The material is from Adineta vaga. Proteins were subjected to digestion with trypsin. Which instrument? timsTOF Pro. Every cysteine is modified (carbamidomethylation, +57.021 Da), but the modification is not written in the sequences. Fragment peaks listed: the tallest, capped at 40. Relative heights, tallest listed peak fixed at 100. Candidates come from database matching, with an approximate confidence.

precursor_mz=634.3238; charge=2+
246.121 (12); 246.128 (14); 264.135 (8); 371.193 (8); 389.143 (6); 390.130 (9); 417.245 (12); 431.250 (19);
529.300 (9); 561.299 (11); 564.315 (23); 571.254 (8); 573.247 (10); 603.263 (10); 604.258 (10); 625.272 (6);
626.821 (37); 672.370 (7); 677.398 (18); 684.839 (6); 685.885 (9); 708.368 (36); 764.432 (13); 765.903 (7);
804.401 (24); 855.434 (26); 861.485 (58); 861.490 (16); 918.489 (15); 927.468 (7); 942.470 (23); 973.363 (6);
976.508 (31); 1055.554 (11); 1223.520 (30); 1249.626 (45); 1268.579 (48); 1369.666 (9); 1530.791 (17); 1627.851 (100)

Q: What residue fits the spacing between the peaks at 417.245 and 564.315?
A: The observed gap, 147.070, agrees with the residue mass of phenylalanine (F), 147.068.

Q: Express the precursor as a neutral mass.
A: Mass (neutral) 1266.633 Da, computed as (m/z − 1.00728) × 2.

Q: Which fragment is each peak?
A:
ion	m/z
y3	417.25
y4	564.32
y5	677.40
y6	764.43
y7	861.49
y7++	431.25
y8	976.51
b3-H2O	389.14
b3-NH3	390.13
a2	264.14

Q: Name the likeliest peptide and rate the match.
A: QYDPSLFLER (prob. 99%)

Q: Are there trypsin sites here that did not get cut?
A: Zero missed sites.

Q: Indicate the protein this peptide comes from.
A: Fibronectin type-III domain-containing protein (EDS130_LOCUS830, A0A813N089, Adineta ricciae), residues 945 to 954; the same sequence is also encoded elsewhere (other genes: 1).